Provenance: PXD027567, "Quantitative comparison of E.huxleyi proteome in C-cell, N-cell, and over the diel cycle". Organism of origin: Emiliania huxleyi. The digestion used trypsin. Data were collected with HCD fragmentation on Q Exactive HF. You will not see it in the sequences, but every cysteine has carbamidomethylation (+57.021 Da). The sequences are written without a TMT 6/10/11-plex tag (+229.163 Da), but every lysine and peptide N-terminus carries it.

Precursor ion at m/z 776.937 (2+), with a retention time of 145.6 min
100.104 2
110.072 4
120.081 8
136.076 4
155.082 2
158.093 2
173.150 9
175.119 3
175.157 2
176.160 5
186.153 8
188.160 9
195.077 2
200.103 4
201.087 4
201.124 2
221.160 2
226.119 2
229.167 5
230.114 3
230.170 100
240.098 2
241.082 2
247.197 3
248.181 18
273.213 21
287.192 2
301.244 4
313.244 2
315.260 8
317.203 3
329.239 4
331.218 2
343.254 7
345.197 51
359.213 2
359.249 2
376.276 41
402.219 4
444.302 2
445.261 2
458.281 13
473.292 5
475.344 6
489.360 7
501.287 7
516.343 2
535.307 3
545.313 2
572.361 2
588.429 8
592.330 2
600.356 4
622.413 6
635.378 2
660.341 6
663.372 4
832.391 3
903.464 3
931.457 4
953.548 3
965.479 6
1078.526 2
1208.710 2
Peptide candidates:
- LDSDDGVFVK: high, 99%
Explained intensity: 46%
Backbone bonds with an ion: 8 of 9
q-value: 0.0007
Observed mass: 1551.859 Da
Interpreted peaks:
376.276 y1
475.344 y2
622.413 y3
343.254 b1
458.281 b2
545.313 b3
660.341 b4
832.391 b6
931.457 b7
1078.526 b8
359.249 y1-NH3
315.260 a1
903.464 a7
120.081 immonium F
230.170 tag ion